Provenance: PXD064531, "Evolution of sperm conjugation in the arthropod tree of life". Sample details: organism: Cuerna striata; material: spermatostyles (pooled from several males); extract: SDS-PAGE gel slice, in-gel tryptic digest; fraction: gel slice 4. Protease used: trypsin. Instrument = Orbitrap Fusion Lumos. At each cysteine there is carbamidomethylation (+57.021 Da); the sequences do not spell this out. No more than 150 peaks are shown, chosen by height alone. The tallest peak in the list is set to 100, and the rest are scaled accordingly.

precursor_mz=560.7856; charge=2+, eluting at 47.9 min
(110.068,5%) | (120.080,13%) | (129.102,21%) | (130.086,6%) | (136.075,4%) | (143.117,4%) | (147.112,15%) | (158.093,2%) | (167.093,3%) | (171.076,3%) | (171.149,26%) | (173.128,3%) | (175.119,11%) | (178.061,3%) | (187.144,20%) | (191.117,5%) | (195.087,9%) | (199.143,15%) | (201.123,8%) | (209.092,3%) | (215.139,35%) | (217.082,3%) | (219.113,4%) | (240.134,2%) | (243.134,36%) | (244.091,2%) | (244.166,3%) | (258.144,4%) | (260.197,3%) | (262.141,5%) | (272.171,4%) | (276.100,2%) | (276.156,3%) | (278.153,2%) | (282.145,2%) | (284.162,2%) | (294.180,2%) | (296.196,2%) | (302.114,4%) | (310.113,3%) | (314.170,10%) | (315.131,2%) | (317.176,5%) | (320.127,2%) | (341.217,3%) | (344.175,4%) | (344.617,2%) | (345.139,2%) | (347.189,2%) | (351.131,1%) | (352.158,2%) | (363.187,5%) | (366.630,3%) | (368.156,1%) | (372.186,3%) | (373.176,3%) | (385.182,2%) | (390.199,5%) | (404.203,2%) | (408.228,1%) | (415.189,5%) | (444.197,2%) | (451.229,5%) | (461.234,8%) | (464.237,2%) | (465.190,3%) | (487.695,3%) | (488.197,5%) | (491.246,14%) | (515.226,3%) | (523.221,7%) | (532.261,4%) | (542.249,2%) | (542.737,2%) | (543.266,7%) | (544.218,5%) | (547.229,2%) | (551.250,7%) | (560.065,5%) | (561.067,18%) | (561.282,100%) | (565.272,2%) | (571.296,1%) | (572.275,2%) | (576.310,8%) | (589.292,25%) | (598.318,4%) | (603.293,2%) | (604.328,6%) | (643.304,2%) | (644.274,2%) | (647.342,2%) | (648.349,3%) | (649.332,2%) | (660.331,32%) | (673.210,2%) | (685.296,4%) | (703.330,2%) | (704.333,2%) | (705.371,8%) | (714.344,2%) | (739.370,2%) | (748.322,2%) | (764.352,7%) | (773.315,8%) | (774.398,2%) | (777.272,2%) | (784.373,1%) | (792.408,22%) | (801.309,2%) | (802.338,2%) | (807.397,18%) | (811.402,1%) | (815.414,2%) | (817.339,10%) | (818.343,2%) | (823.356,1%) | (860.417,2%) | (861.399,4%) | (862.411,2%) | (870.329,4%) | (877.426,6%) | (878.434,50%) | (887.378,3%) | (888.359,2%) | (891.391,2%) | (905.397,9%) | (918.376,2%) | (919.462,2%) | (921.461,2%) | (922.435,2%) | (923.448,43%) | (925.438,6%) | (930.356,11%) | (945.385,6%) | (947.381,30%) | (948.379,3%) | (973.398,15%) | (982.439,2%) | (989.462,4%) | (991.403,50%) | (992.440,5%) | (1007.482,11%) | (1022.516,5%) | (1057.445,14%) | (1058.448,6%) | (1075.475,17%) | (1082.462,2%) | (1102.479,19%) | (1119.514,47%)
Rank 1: LEAFAGANAEK (confident)
Mods: none
Calculated monoisotopic mass: 1119.5560 Da
Precursor mass error: +0.5 ppm
Intensity explained: 27%
Cleavages seen: 9 of 10
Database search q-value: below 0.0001
From protein: Thioredoxin (g.9390, A0A1B6GKE4)
Residues: 86-96
Measured neutral mass: 1119.557 Da
Residues whose order the peaks leave open: A5-G6
Identified fragments: [(147.112, "y1"), (276.156, "y2"), (347.189, "y3"), (532.261, "y5"), (807.397, "y8"), (404.203, "y8 2+"), (878.434, "y9"), (1007.482, "y10"), (243.134, "b2"), (314.170, "b3"), (461.234, "b4"), (589.292, "b6"), (660.331, "b7"), (129.102, "y1-H2O"), (130.086, "y1-NH3"), (258.144, "y2-H2O"), (572.275, "y6-NH3"), (643.304, "y7-NH3"), (860.417, "y9-H2O"), (861.399, "y9-NH3"), (989.462, "y10-H2O"), (571.296, "b6-H2O"), (215.139, "a2"), (315.131, "internal-NAE"), (120.080, "imm. F")]
Looks chimeric with: VVMSTITQDK, charge 2, m/z 561.30; its peaks: b2 199.143, y2 262.141, y3 390.199, y4 491.246, y5 604.328, y6 705.371, y7 792.408, y8 923.448, y9 1022.516